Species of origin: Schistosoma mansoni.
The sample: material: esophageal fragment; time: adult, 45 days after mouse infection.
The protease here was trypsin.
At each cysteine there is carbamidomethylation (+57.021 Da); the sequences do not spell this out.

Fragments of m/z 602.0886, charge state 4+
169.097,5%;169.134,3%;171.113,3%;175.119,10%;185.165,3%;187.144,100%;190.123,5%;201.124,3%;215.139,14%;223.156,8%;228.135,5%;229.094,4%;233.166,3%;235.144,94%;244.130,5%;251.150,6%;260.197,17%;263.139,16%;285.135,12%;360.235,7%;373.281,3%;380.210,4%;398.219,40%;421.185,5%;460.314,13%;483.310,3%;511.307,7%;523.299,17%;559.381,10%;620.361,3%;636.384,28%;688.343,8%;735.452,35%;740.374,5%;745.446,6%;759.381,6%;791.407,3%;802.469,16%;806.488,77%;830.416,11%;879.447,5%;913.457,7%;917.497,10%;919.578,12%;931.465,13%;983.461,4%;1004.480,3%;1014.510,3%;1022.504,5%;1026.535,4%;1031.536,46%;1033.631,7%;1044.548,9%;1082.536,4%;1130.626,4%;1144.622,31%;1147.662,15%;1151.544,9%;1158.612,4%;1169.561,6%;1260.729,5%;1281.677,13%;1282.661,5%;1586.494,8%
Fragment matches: int. PA at 169.097, int. LG at 171.113, y1 at 175.119, a2 at 187.144, b2 at 215.139, int. LN at 228.135, int. NN at 229.094, int. AAT at 244.130, y3 at 360.235, int. GPEH at 421.185, y4 at 523.299, y5 at 636.384, y6 at 735.452, y7 at 806.488, y8 at 919.578, b11-H2O at 1026.535, b11 at 1044.548, y10-NH3 at 1130.626, y10 at 1147.662
Peptide matches:
1. TLGPEHPAVAATLNNLAVLYGKR (confidence 0.98)
Chemical formula: C108H177N31O31 | Mass error: +1.1 ppm | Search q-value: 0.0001 | Measured neutral mass: 2404.325 Da | Order not shown by the fragments: T1-L2, G3-A11, T12-L13, G21-K22